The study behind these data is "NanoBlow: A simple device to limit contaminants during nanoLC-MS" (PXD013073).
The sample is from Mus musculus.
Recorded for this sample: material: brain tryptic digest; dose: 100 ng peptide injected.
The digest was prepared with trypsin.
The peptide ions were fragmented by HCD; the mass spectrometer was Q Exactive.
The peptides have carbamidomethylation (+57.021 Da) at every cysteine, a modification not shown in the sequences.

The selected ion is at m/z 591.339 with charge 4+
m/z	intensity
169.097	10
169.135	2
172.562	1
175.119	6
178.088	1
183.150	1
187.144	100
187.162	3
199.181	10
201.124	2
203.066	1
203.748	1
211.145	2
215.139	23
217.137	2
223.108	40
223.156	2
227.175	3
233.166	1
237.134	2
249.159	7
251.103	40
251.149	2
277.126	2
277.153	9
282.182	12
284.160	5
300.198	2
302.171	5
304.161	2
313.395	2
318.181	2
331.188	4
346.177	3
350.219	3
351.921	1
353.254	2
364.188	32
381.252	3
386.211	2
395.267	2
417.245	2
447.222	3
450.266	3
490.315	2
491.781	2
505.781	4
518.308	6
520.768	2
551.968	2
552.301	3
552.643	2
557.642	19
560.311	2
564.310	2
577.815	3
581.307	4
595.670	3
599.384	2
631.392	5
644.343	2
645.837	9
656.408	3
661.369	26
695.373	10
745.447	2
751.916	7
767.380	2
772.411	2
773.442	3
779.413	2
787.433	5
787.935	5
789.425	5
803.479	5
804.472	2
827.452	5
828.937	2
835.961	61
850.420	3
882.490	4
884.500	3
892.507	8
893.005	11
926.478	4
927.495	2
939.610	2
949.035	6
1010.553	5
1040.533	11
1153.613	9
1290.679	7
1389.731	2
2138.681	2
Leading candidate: TLSYLLPAIVHINHQPFLER as its M+1 isotope
Match confidence: 90%
Elemental formula: C111H173N29O28
Monoisotopic mass: 2360.3005 Da
Precursor neutral mass: 2361.327 Da (M+1 peak)
Stretches of unproven order: T1-L2
Assigned peaks: 169.097 = int PA, 175.119 = y1, 183.150 = int LP-CO, 187.144 = a2, 199.181 = int LL-CO, 201.124 = int LS, 211.145 = int LP, 215.139 = b2, 223.108 = int SY-CO, 223.156 = int HI-CO, 227.175 = int LL, 237.134 = int VH, 249.159 = int YL-CO, 251.103 = int SY, 251.149 = int HI, 277.153 = int YL, 282.182 = int LPA, 284.160 = b3-H2O, 302.171 = b3, 304.161 = y2, 331.188 = y5^2+, 346.177 = int LSY-H2O, 350.219 = int IVH, 364.188 = int LSY, 381.252 = int PAIV, 386.211 = y6-H2O^2+, 395.267 = int LLPA, 417.245 = y3, 447.222 = b4-H2O, 518.308 = int PAIVH, 520.768 = y8^2+, 557.642 = y14^3+, 560.311 = b5-H2O, 564.310 = y4, 631.392 = int PAIVHI, 644.343 = y5-NH3, 645.837 = y10^2+, 661.369 = y5, 695.373 = y11^2+, 751.916 = y12^2+, 787.433 = y13^2+, 787.935 = y13^2+ 13C, 789.425 = y6, 827.452 = y14-NH3^2+, 835.961 = y14^2+, 892.507 = y15^2+, 893.005 = y15^2+ 13C, 926.478 = y7, 949.035 = y16^2+, 1040.533 = y8, 1153.613 = y9, 1290.679 = y10, 1389.731 = y11